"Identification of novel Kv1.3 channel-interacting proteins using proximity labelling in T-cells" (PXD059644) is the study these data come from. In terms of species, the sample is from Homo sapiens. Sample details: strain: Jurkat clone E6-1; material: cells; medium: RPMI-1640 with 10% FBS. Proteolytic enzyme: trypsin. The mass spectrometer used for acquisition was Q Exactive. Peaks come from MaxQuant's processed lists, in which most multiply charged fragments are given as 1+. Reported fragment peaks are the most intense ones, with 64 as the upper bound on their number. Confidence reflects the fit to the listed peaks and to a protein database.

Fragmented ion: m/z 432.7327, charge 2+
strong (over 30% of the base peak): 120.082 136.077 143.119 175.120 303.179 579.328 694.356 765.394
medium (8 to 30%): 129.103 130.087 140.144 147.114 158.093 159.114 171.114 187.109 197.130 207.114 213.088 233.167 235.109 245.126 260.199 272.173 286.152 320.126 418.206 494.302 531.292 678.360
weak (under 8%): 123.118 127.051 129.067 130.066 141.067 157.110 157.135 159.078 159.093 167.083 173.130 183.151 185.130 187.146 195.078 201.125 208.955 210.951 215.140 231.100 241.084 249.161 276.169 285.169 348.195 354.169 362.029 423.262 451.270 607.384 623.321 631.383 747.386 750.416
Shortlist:
1) VSFIDQR - more likely than not
2) VSFLDQR - less likely
Measured neutral mass: 863.451 Da
Ion assignments (first sequence): F immonium = 120.08, y1-H2O = 157.11, y1-NH3 = 158.09, a2 = 159.11, y1 = 175.12, b2 = 187.11, int SF-CO = 207.11, int SF = 235.11, y2-H2O = 285.17, y2-NH3 = 286.15, y2 = 303.18, int SFI = 348.20, y3 = 418.21, y4 = 531.29, y5 = 678.36, y6-H2O = 747.39, y6 = 765.39